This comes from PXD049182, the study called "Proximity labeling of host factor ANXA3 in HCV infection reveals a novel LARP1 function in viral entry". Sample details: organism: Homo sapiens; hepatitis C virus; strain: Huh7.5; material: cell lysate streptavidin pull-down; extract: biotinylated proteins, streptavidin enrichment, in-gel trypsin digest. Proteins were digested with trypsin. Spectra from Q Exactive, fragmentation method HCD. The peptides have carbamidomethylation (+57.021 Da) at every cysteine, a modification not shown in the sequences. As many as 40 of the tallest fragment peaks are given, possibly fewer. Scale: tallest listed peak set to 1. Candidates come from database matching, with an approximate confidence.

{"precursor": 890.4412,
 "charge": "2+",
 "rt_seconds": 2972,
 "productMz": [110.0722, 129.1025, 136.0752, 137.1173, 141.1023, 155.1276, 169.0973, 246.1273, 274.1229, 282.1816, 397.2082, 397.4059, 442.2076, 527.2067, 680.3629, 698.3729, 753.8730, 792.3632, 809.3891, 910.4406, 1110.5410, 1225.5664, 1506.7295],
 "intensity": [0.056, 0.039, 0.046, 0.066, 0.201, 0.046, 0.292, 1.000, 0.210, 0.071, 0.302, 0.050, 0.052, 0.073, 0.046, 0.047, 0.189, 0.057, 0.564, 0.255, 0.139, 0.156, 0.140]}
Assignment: CIPALDSLTPANEDQK(+8) - 90%
PTMs: a heavy SILAC label on K16 | Formula: C68[13C]6H122N18[15N]2O28S | Calculated monoisotopic mass: 1778.8600 Da | Bond coverage: 7 of 15 | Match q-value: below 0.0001 | Protein match: 60 kDa heat shock protein, mitochondrial (HSPD1, P10809) | Residues: 447-462
Identified fragments:
* 155.1276 = y1
* 809.3891 = y7
* 910.4406 = y8
* 1110.5410 = y10
* 1225.5664 = y11
* 1506.7295 = y14
* 753.8730 = y14++
* 274.1229 = b2
* 442.2076 = b4
* 792.3632 = y7-NH3
* 246.1273 = a2
* 141.1023 = PA-CO internal
* 169.0973 = PA internal
* 527.2067 = PANED internal